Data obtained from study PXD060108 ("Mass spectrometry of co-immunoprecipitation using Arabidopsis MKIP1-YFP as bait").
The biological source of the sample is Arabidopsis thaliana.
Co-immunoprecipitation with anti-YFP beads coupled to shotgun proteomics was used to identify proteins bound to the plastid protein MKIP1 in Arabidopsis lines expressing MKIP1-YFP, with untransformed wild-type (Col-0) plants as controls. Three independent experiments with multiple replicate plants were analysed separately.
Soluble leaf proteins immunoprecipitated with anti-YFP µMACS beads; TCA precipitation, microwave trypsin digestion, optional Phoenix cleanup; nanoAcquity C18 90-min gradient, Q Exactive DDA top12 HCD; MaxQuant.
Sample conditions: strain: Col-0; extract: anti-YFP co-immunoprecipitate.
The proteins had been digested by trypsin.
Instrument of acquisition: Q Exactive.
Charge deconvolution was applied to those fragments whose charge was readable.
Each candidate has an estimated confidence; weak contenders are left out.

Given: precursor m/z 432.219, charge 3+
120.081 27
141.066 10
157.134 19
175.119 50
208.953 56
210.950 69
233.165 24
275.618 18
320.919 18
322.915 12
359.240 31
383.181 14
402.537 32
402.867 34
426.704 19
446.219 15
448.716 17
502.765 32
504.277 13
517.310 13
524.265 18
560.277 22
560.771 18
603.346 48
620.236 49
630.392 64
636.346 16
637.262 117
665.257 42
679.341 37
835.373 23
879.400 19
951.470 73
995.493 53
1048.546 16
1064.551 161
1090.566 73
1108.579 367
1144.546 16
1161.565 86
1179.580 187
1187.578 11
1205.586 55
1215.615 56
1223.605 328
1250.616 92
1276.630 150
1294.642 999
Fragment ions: nothing assigned
Best candidate: unidentified
Observed mass: 1293.635 Da